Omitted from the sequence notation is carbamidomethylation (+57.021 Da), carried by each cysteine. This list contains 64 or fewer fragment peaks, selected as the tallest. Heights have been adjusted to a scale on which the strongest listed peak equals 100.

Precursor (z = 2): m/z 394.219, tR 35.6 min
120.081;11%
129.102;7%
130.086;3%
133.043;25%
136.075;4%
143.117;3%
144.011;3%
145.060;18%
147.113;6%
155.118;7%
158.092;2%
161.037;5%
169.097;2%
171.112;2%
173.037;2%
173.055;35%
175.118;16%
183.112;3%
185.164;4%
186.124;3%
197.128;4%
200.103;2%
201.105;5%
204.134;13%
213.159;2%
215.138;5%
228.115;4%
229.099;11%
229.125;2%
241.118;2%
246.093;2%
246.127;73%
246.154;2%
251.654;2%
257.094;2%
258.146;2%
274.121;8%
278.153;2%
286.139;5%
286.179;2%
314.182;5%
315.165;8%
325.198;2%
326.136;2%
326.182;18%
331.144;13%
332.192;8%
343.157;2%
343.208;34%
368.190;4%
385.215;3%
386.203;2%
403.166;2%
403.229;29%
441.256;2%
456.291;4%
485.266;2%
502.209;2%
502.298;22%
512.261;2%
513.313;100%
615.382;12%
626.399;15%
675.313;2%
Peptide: [Carbamyl]-ELVAQGK (90%)
Mods: carbamylation on the N-terminus
Share of listed intensity explained: 30%
Measured neutral mass: 786.423 Da
Order not fixed by the main ion series: none
Assignments:
b1 173.06
y4 403.23
y5 502.30
a1 145.06
y2 204.13
y6 615.38
y3-NH3 315.17
y3 332.19
y1-H2O 129.10
y1 147.11
y3-H2O 314.18
b2 286.14
y1-NH3 130.09
y2-H2O 186.12
y4-NH3 386.20
a2 258.15
y5²⁺ 251.65

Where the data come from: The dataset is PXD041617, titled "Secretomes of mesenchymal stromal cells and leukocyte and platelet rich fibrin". Species of origin: Homo sapiens. Conditions of this sample: material: L-PRF conditioned medium; extract: conditioned medium, 3 kDa ultrafiltration. Cleaved with trypsin. Mass spectrometer LTQ Orbitrap Elite, fragmentation HCD.